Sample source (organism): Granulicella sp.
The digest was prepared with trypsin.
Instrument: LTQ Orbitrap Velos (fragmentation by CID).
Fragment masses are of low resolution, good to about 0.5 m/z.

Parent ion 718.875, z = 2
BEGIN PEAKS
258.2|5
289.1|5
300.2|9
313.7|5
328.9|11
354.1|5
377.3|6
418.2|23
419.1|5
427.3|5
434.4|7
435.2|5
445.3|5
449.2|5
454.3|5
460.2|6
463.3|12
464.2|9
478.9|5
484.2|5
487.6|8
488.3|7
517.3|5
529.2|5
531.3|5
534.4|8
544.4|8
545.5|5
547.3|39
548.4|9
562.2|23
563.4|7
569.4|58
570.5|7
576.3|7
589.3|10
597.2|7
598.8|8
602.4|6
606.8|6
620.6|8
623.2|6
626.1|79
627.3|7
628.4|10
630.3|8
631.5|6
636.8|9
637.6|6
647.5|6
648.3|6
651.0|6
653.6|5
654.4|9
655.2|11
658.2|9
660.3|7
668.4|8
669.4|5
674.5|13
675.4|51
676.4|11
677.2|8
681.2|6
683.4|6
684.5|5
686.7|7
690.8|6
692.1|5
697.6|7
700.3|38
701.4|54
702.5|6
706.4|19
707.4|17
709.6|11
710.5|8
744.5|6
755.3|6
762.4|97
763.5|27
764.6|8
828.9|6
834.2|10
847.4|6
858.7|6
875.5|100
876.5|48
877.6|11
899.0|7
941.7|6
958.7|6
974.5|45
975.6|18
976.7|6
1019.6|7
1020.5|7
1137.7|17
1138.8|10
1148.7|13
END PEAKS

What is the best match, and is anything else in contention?
- GEIYVLSKEEGGR (high, 99%)

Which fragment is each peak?
418.2 -> y4 | 547.3 -> y5 | 675.4 -> y6 | 762.4 -> y7 | 875.5 -> y8 | 974.5 -> y9 | 1137.7 -> y10 | 569.4 -> y10(2+) | 626.1 -> y11(2+) | 300.2 -> b3 | 463.3 -> b4 | 1019.6 -> b9 | 1148.7 -> b10 | 445.3 -> b4-H2O | 544.4 -> b5-H2O | 534.4 -> a5 | 647.5 -> a6 | 419.1 -> y4 isotope | 548.4 -> y5 isotope | 676.4 -> y6 isotope | 763.5 -> y7 isotope | 876.5 -> y8 isotope | 975.6 -> y9 isotope | 1138.8 -> y10 isotope